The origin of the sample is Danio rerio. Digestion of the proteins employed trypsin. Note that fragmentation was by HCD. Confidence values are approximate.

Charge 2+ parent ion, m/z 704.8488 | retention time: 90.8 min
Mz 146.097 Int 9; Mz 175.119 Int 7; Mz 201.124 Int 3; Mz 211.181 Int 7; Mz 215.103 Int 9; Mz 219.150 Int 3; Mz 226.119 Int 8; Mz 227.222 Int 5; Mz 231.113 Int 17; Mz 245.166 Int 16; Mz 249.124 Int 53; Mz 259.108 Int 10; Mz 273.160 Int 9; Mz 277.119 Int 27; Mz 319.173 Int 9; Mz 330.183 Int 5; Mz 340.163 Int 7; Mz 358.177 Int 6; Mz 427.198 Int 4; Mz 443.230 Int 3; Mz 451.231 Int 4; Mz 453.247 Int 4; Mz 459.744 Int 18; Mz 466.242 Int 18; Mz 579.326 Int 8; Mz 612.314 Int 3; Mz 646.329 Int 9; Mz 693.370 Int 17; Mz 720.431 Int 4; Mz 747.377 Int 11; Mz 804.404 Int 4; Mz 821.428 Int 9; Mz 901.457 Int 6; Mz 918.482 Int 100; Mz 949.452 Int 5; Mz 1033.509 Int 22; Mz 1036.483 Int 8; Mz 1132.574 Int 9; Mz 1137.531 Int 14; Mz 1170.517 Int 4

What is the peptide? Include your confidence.
1. EFVDPQNIFGSR 99%

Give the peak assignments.
y1 175.119; internal VD 215.103; internal PQ 226.119; a2 249.124; b2-H2O 259.108; b2 277.119; y3 319.173; internal PQN 340.163; b3-H2O 358.177; y8-NH3 2+ 451.231; internal PQNI 453.247; y8 2+ 459.744; y4 466.242; y5 579.326; y6 693.370; y7-NH3 804.404; y7 821.428; y8-NH3 901.457; y8 918.482; y9 1033.509; y10 1132.574

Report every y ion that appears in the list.
y1, y3, y4, y5, y6, y7, y8, y9 and y10.

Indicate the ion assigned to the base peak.
The ion y8 gives the peak at m/z 918.482; it corresponds to the last 8 residues (PQNIFGSR), charge 1+.

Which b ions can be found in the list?
b2.